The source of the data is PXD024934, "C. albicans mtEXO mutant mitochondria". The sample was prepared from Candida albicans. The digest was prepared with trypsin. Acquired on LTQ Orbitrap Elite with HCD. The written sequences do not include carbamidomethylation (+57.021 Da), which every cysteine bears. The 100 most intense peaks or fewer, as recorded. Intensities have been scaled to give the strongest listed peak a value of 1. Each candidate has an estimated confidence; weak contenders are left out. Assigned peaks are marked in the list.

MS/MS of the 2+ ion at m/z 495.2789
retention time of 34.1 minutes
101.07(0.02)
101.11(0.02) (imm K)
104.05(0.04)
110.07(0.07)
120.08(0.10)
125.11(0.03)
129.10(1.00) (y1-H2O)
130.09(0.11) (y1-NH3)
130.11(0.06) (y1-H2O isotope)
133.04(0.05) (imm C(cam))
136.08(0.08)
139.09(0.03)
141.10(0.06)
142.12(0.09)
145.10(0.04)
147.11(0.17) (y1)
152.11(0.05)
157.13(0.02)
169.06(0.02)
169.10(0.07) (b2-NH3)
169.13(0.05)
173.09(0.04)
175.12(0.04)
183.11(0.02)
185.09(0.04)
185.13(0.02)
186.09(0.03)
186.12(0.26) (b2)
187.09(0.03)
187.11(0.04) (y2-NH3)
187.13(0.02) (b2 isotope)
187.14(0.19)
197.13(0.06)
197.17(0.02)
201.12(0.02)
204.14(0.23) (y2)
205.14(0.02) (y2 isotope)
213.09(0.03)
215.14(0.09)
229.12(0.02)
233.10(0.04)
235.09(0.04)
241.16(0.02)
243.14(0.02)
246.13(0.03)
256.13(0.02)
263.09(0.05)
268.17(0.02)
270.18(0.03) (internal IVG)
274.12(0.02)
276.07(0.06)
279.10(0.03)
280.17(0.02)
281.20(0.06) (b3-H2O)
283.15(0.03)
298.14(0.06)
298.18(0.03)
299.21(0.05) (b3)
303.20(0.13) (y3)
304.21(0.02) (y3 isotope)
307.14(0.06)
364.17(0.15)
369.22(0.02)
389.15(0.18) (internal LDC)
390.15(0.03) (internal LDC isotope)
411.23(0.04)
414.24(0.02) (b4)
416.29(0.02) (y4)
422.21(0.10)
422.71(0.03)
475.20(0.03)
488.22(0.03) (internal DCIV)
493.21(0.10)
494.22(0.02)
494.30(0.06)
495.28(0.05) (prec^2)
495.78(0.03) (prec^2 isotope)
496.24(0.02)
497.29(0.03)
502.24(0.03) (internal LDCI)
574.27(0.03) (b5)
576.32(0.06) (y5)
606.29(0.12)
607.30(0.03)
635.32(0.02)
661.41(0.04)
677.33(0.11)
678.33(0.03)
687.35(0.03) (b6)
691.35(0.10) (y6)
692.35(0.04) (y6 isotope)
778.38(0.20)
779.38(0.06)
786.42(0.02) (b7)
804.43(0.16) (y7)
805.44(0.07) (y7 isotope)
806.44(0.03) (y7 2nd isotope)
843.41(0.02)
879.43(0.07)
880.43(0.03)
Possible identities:
#1 GKLDCIVGK - firm
Formula: C42H76N12O13S
Calculated mass: 988.5376 Da
Mass error: +5.7 ppm
Intensity explained: 51%
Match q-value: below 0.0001
Protein: ATP-binding cassette glutathione S-conjugate transporter (YCF1, A0A1D8PR42)